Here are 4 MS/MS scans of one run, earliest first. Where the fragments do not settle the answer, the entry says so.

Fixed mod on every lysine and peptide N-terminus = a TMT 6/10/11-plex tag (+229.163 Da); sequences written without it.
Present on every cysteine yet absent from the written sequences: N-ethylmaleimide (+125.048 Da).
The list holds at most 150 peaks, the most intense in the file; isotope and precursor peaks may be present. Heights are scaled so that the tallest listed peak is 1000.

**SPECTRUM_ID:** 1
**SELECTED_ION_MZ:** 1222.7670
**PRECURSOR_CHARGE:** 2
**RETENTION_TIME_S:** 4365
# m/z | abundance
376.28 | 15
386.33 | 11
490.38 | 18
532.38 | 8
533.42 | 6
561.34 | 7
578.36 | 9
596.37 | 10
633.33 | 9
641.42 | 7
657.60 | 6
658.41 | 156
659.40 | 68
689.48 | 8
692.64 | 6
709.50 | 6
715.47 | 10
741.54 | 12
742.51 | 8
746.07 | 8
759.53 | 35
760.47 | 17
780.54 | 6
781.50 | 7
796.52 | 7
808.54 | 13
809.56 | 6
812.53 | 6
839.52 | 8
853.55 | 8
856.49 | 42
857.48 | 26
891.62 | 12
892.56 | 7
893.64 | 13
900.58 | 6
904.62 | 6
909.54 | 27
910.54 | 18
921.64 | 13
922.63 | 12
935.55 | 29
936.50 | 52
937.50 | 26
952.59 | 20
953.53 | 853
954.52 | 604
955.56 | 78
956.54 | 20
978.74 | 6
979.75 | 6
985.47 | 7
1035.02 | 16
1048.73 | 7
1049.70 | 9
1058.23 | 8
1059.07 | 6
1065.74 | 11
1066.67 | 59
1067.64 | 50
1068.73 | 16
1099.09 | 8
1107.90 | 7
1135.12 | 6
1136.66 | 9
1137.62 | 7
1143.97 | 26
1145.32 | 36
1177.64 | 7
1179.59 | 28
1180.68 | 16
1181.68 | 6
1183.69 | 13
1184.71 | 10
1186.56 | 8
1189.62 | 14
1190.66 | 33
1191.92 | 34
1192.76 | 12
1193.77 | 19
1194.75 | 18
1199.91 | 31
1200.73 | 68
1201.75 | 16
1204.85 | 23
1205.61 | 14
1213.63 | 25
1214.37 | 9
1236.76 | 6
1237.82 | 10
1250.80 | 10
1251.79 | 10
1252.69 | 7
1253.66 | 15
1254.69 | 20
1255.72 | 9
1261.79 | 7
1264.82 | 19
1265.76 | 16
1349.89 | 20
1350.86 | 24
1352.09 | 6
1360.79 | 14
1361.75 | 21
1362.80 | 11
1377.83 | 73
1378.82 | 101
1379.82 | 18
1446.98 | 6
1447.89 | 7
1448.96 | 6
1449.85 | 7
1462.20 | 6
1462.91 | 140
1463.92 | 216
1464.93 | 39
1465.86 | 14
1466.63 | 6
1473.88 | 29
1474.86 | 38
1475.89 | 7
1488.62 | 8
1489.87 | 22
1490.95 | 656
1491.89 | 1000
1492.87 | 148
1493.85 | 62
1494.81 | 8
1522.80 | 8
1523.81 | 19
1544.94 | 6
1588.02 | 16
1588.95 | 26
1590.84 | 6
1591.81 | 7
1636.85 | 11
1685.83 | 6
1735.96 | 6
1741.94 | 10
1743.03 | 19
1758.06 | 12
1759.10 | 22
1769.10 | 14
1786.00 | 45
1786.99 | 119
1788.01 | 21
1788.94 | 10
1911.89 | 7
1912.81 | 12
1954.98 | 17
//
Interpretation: RPLLVLGSQALLPPTPANK at M+1 - 0.70 / RPLLVLGSQ(deam)ALLPPTPANK - 0.25
The extra dalton could be deamidation or an isotope peak.
Matched peaks, taking the likeliest candidate:
| m/z | ion |
|---|---|
| 658.41 | y(4) |
| 659.40 | y(4) 13C |
| 759.53 | y(5) |
| 760.47 | y(5) 13C |
| 856.49 | y(6) |
| 857.48 | y(6) 13C |
| 935.55 | y(7)-H2O |
| 936.50 | y(7)-NH3 |
| 937.50 | y(7)-NH3 13C |
| 953.53 | y(7) |
| 954.52 | y(7) 13C |
| 1066.67 | y(8) |
| 1067.64 | y(8) 13C |
| 1179.59 | y(9) |
| 1180.68 | y(9) 13C |
| 1361.75 | y(11)-NH3 |
| 1362.80 | y(11)-NH3 13C |
| 1377.83 | b(11) |
| 1378.82 | y(11) |
| 1379.82 | y(11) 13C |
| 1462.91 | a(12) |
| 1473.88 | b(12)-NH3 |
| 1490.95 | b(12) |
| 1786.00 | b(15) |

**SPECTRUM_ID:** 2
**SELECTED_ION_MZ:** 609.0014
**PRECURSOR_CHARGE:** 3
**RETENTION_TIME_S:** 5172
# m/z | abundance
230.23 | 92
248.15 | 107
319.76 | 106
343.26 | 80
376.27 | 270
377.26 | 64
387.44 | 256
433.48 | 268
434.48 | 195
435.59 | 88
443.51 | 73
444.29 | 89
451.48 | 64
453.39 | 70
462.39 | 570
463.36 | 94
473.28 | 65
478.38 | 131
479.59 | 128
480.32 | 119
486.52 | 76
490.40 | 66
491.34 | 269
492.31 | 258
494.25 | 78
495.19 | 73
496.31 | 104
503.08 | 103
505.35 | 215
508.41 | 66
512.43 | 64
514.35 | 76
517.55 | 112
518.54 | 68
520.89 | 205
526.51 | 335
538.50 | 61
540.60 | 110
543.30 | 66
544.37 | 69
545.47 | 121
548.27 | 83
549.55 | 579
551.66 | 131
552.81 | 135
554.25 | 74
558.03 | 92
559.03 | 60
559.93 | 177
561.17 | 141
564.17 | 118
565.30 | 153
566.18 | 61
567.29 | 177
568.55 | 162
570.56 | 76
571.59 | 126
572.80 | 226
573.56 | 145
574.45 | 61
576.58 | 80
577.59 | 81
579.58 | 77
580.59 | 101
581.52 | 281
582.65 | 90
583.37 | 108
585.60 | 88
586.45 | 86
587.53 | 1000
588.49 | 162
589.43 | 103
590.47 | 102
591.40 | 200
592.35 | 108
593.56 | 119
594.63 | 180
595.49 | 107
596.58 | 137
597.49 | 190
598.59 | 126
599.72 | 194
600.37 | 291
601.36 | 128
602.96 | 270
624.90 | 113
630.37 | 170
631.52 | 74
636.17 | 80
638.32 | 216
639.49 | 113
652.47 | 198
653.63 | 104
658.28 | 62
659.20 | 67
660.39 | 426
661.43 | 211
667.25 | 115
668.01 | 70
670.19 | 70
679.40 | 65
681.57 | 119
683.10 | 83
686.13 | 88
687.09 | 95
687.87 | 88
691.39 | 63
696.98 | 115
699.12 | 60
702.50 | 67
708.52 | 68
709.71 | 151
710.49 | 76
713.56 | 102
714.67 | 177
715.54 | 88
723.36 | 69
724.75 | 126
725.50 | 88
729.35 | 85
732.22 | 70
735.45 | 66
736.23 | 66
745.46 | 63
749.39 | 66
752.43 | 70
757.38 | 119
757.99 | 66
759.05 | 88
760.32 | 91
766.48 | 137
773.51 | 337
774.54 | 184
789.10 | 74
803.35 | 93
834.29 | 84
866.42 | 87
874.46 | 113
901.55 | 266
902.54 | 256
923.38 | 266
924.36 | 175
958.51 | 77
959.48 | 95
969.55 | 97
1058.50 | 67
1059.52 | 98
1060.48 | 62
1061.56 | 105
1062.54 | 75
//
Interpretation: LFVALQGCM(ox)DK at M+1 - 0.99
Matched peaks:
| m/z | ion |
|---|---|
| 343.26 | b(1) |
| 376.27 | y(1) |
| 377.26 | y(1) 13C |
| 387.44 | b(5)++ |
| 462.39 | y(5)++ or a(2) |
| 490.40 | b(2) |
| 491.34 | y(2) |
| 526.51 | y(6)++ |
| 638.32 | y(3) |
| 639.49 | y(3) 13C |
| 660.39 | b(4) |
| 661.43 | b(4) 13C |
| 773.51 | b(5) |
| 774.54 | b(5) 13C |
| 866.42 | y(4) |
| 901.55 | b(6) |
| 923.38 | y(5) |
| 924.36 | y(5) 13C |
| 958.51 | b(7) |

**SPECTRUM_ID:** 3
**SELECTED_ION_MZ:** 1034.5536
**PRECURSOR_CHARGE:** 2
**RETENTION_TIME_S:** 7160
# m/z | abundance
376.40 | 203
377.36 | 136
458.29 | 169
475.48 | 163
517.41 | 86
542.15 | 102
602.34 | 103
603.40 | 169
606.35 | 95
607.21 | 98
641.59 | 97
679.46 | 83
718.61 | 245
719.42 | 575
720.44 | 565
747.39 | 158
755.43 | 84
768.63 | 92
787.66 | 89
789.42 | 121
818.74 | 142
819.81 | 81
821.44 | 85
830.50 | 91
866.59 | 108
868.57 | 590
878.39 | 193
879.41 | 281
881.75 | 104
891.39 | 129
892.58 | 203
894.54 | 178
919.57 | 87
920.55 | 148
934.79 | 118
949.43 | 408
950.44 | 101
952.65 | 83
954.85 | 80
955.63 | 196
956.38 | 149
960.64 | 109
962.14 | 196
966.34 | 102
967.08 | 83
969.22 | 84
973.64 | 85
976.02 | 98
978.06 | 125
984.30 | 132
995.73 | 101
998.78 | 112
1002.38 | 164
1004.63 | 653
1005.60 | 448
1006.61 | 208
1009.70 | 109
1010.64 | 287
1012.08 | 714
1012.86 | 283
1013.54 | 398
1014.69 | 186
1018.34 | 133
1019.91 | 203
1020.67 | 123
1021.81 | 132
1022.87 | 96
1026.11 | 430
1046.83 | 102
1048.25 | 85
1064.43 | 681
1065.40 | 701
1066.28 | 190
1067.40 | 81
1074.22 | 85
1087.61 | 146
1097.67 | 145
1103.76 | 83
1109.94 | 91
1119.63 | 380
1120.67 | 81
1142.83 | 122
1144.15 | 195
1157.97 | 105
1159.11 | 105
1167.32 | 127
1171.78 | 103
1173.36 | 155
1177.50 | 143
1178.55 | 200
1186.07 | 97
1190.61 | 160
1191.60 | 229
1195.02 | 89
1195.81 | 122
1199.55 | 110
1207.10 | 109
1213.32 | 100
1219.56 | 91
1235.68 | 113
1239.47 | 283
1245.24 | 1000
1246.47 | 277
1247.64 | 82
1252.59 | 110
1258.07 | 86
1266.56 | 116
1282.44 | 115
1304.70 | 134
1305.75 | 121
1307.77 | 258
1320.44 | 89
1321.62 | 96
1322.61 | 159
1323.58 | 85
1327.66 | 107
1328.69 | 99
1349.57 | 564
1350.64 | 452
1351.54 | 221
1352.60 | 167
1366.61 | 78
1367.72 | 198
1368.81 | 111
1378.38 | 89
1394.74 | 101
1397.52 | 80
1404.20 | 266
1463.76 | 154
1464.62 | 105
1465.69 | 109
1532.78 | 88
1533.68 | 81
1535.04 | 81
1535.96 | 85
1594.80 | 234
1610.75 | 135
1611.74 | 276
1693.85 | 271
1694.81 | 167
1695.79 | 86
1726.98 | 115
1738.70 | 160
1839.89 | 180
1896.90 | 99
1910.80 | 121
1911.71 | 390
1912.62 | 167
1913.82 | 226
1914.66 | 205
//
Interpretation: TAMS(fo)VMADLGDLMVK - 0.50 / T(fo)AMSVMADLGDLMVK - 0.25 / anything else - 0.25
Too few site-determining ions to place the modification firmly.
Matched peaks, taking the likeliest candidate:
| m/z | ion |
|---|---|
| 458.29 | y(2)-NH3 |
| 606.35 | y(3) |
| 719.42 | y(4) |
| 747.39 | b(5) |
| 878.39 | b(6) |
| 891.39 | y(6) |
| 949.43 | b(7) |
| 950.44 | b(7) 13C |
| 1004.63 | y(7) |
| 1005.60 | y(7) 13C |
| 1064.43 | b(8) |
| 1119.63 | y(8) |
| 1120.67 | y(8) 13C |
| 1177.50 | b(9) |
| 1190.61 | y(9) |
| 1321.62 | y(10) |
| 1349.57 | b(11) |
| 1350.64 | b(11) 13C |

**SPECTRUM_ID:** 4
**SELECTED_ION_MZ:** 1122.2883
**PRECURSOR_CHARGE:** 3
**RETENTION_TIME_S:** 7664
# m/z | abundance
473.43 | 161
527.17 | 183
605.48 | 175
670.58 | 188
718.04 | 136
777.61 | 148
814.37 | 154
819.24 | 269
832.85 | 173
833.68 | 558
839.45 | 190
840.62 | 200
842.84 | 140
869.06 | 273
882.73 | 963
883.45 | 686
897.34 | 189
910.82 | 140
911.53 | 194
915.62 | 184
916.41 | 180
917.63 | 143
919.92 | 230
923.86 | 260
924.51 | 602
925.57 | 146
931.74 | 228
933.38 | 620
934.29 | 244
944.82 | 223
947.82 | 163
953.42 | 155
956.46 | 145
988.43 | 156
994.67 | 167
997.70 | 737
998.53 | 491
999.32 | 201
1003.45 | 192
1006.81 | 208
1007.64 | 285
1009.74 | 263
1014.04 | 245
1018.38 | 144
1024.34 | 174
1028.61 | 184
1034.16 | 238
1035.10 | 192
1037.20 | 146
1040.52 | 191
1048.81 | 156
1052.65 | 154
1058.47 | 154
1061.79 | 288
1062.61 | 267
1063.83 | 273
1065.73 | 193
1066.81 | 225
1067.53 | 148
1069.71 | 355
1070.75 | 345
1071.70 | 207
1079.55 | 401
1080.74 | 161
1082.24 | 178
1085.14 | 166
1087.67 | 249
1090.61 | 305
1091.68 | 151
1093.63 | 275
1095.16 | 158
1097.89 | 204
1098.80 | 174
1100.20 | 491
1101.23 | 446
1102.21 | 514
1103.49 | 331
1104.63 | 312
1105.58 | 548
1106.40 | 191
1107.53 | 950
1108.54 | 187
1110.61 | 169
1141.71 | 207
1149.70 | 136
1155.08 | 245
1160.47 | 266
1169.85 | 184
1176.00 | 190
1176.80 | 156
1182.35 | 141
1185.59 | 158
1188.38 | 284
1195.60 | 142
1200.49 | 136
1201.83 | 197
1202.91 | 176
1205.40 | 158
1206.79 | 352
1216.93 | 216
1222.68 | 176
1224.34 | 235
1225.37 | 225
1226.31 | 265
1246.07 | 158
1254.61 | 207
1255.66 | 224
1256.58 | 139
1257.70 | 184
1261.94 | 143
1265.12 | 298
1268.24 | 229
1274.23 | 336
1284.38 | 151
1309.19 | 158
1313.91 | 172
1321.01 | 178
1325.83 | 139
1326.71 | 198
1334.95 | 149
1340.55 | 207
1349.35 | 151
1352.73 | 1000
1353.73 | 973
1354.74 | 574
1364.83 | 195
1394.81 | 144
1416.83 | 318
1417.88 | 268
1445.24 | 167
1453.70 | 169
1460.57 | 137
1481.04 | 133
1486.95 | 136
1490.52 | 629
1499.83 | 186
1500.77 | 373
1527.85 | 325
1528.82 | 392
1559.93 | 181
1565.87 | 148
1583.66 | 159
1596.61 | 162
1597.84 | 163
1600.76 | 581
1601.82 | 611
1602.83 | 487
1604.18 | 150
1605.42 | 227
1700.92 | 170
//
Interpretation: GVPGSIVNVSSMVAHVTFPNLITYSSTK at M+1 - 0.35 / GVPGSIVN(deam)VSSMVAHVTFPNLITYSSTK - 0.10 / GVPGSIVNVSSMVAHVTFPN(deam)LITYSSTK - 0.05 / anything else - 0.50
Matched peaks, taking the likeliest candidate:
| m/z | ion |
|---|---|
| 814.37 | y(5) |
| 839.45 | b(7) |
| 882.73 | b(16)++ |
| 915.62 | y(6) |
| 933.38 | b(17)++ |
| 953.42 | b(8) |
| 997.70 | b(18)-H2O++ |
| 1006.81 | b(18)++ |
| 1028.61 | y(7) |
| 1052.65 | b(9) |
| 1069.71 | y(17)++ |
| 1141.71 | y(8) |
| 1255.66 | y(9) |
| 1256.58 | y(9) 13C |
| 1352.73 | y(10) |
| 1353.73 | y(10) 13C |
| 1499.83 | y(11) |
| 1527.85 | b(14) |
| 1600.76 | y(12) |
| 1601.82 | y(12) 13C |

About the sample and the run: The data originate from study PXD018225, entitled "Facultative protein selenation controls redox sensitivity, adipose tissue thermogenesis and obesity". Taxon: Mus musculus. The study developed a mass spectrometric method to detect selenium incorporated into proteins in place of sulfur, focusing on thermogenic adipose tissue in mice. It examined facultative selenocysteine incorporation at cysteine sites such as UCP1 C253 and the effect of dietary selenium supplementation. Proteolysis: trypsin. The measurements used LTQ Orbitrap Velos as the mass spectrometer and CID for fragmentation. MS2 resolution: low (0.5 m/z tolerance).